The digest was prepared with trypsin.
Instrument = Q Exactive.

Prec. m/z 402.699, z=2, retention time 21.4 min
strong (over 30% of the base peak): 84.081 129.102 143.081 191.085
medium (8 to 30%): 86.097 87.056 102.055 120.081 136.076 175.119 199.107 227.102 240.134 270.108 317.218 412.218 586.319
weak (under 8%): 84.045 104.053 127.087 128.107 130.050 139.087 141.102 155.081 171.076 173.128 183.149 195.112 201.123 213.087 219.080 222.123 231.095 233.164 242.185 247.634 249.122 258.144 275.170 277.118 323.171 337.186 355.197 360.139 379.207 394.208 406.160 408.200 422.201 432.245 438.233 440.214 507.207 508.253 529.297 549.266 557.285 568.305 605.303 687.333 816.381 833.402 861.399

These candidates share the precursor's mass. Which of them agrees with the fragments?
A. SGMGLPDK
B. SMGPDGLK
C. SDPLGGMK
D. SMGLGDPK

It is B, SMGPDGLK. The matched b and y ions number 1 for A, 5 for B, 0 for C and 3 for D.

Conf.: 98%
Annotation:
imm K-NH3 84.081
imm L/I 86.097
imm M 104.053
y1-H2O 129.102
a2 191.085
b2 219.080
y2-H2O 242.185
y3 317.218
y4 432.245
y5 529.297
y6-H2O 568.305
y6 586.319